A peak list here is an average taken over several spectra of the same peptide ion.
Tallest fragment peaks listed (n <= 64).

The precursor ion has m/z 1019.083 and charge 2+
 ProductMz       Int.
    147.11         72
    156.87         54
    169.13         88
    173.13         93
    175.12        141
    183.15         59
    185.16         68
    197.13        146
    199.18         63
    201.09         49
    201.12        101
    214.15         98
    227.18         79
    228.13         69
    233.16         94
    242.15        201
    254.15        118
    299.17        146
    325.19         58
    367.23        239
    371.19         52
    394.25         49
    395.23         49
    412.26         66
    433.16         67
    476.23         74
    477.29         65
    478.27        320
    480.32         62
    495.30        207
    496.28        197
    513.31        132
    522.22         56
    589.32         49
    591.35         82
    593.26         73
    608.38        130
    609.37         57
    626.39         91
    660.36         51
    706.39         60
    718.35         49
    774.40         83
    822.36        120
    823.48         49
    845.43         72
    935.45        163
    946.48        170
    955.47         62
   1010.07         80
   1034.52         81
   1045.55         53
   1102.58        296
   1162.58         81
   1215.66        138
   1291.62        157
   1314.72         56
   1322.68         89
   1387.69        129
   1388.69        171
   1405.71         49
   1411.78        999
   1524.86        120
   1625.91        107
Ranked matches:
- QLGLTLPVIGVTANALAEEK (99%)
Mods: none
Molecular formula: C91H157N23O29
Calculated monoisotopic mass: 2036.1518 Da
Share of listed intensity explained: 62%
Stretches of unproven order: Q1-L2, A17-E19
Matched peaks: 147.11 = y1+, 169.13 = int(PV-CO), 173.13 = int(VT-CO), 197.13 = int(PV), 201.09 = int(AE), 201.12 = int(VT), 214.15 = a2+, 242.15 = b2+, 299.17 = b3+, 367.23 = int(PVIG), 394.25 = b4-H2O+, 395.23 = b4-NH3+, 412.26 = b4+, 476.23 = y4+, 495.30 = b5-H2O+, 496.28 = b5-NH3+, 513.31 = b5+, 589.32 = y5+, 608.38 = b6-H2O+, 626.39 = b6+, 660.36 = y6+, 706.39 = y14++, 774.40 = y7+, 845.43 = y8+, 946.48 = y9+, 1010.07 = parent-H2O++, 1045.55 = y10+, 1102.58 = y11+, 1215.66 = y12+, 1314.72 = y13+, 1411.78 = y14+, 1524.86 = y15+, 1625.91 = y16+

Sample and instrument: Sampled organism(s): Escherichia coli. Fragmented by HCD.